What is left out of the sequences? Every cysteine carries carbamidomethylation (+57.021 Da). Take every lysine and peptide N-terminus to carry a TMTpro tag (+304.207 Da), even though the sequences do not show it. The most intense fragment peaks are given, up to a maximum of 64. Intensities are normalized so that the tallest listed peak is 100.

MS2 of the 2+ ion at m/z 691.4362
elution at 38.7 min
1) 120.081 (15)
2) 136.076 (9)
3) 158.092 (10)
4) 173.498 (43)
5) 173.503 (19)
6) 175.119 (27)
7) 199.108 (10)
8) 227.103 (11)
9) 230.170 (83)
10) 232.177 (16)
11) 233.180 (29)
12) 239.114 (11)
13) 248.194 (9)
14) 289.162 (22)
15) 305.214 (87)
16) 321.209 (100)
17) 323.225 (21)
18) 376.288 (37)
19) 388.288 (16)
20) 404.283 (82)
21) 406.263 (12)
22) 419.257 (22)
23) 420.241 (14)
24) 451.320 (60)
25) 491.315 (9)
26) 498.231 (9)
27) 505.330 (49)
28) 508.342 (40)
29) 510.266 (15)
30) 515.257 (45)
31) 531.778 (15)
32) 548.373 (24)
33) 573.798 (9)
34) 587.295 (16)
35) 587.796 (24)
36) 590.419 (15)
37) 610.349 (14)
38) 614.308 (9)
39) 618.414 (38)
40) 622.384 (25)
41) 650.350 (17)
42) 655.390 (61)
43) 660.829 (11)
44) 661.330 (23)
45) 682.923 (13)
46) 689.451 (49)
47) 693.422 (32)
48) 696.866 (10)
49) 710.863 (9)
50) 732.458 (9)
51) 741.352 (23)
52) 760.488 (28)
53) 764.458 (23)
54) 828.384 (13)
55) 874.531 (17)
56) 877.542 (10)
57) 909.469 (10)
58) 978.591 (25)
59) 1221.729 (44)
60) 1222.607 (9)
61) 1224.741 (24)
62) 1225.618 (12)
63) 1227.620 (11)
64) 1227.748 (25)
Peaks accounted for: 451.320 is y1 +K, 508.342 is y2 +G, 622.384 is y3 +N, 693.422 is y4 +A, 764.458 is y5 +A, 877.542 is y6 +L, 978.591 is y7 +T, 404.283 is b1 +V, 505.330 is b2 +T, 618.414 is b3 +L, 689.451 is b4 +A, 760.488 is b5 +A, 874.531 is b6 +N, 491.315 is y2-NH3, 376.288 is a1, 590.419 is a3, 682.923 is parent-NH3 2+, 305.214 is whole tag
Sequence: VTLAANGK, 99%
Modifications: only the fixed ones
Chemical formula: C49[13C]14H110N12[15N]4O17
Calculated monoisotopic mass: 1380.8586 Da
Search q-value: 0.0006
Neutral mass: 1380.858 Da

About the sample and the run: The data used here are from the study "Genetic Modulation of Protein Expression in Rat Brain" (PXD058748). The origin of the sample is Rattus norvegicus. Sample details: material: whole brain. The enzyme used for digestion was trypsin. Fragmentation was carried out by HCD, with Orbitrap Fusion as the instrument.